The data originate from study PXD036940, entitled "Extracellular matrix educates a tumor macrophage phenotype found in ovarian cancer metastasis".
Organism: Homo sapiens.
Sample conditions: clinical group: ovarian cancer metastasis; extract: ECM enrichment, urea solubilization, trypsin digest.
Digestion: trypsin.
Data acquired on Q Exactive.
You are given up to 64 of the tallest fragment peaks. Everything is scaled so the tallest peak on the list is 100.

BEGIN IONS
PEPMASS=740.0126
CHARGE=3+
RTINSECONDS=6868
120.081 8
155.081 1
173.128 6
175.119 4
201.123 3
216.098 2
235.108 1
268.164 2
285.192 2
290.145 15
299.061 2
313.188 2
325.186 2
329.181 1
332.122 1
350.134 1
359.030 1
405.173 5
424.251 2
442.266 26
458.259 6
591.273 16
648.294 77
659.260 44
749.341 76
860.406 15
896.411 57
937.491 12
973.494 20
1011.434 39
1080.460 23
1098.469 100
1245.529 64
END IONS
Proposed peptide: SLGSGGSVSQLFSN[+0.9840]FTGSVDDR
Assignment confidence: 99%
PTMs: deamidation on N14; Formula: C93H144N26O37; Theoretical neutral mass: 2217.0186 Da; Precursor error: -1.2 ppm; Cleavages seen: 12 of 21; Protein: Olfactomedin-4 (OLFM4, Q6UX06); Protein positions: 59-80; Species: Homo sapiens; Precursor neutral mass: 2217.016 Da
Explained peaks: 120.081 -> imm(F), 173.128 -> a(2), 175.119 -> y(1), 201.123 -> b(2), 216.098 -> int(SQ), 235.108 -> int(FS), 290.145 -> y(2), 329.181 -> int(SQL), 332.122 -> int(FSN[+0.9840]-18), 350.134 -> int(FSN[+0.9840]), 405.173 -> y(3), 591.273 -> y(5), 648.294 -> y(6), 749.341 -> y(7), 860.406 -> b(10), 896.411 -> y(8), 973.494 -> b(11), 1011.434 -> y(9), 1080.460 -> y(10)-18, 1098.469 -> y(10), 1245.529 -> y(11)